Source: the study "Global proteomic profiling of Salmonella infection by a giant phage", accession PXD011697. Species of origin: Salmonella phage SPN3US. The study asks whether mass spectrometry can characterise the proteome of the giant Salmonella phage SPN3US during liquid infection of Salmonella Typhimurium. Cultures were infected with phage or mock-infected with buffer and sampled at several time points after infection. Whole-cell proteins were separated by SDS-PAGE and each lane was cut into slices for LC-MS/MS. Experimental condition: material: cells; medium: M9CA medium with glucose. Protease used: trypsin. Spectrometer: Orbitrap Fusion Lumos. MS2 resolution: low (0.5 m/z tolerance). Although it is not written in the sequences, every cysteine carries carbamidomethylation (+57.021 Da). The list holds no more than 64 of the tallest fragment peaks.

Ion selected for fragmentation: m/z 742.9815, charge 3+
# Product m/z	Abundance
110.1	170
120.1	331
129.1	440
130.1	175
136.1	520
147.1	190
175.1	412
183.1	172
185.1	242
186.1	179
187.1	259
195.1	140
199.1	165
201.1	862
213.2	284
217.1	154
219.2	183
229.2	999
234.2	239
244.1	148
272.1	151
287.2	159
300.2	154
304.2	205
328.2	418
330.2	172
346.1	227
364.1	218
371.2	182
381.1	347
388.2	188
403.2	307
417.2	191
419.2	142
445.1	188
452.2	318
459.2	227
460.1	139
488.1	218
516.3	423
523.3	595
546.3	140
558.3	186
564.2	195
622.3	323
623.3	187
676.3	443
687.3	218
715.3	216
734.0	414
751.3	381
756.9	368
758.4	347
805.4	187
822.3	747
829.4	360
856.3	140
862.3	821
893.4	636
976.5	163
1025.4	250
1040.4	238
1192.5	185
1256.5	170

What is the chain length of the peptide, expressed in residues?
It contains 19 residues.

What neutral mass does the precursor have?
2225.923 Da, the result of (m/z minus 1.00728) times 3.

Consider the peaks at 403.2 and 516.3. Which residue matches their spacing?
The peaks are 113.1 apart, matching leucine or isoleucine (L/I) with residue mass 113.1.

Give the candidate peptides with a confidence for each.
ADETGQLPDDCYGECIVER (near certain, 99%)

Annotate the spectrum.
175.1 (y1 +R) | 304.2 (y2 +E) | 403.2 (y3 +V) | 516.3 (y4 +I) | 676.3 (y5 +C) | 805.4 (y6 +E) | 862.3 (y7 +G) | 1025.4 (y8 +Y) | 756.9 (y12^2) | 187.1 (b2 +AD) | 417.2 (b4 +ET) | 715.3 (b7 +GQL) | 856.3 (b15^2) | 287.2 (y2-NH3) | 687.3 (a7) | 136.1 (Imm-Y)

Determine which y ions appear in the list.
y1, y2, y3, y4, y5, y6, y7, y8 and y12.